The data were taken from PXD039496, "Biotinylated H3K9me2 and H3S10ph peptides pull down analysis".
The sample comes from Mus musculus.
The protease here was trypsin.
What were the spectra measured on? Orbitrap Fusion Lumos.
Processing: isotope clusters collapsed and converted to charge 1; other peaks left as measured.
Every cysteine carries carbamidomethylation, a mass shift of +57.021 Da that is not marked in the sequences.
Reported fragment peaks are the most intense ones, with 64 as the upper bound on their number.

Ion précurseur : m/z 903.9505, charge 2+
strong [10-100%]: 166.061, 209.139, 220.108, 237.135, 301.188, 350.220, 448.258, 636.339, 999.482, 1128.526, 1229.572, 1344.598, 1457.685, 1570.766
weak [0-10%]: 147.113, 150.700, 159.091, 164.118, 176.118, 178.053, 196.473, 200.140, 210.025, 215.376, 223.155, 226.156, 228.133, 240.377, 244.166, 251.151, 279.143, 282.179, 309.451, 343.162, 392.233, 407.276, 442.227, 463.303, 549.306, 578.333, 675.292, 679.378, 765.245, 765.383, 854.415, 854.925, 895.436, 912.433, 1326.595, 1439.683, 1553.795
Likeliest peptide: VHILDTESFESTFGPK, probability 0.99
Modifications: none | Calculated monoisotopic mass: 1805.8836 Da | Intensity explained: 83% | Bond coverage: 14 of 15 | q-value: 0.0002 | Protein match: Nucleolar GTP-binding protein 2 (Gnl2, Q99LH1) | Protein's organism: Mus musculus | Order taken from the database: S8-F9
Peak assignments:
  147.113 y1
  209.139 a2
  223.155 int(HI-CO)
  226.156 y2-H2O
  237.135 b2
  244.166 y2
  251.151 int(HI)
  301.188 y3
  350.220 b3
  448.258 y4
  463.303 b4
  549.306 y5
  578.333 b5
  636.339 y6
  679.378 b6
  765.383 y7
  854.415 y15++
  999.482 y9
  1128.526 y10
  1229.572 y11
  1326.595 y12-H2O
  1344.598 y12
  1439.683 y13-H2O
  1457.685 y13
  1570.766 y14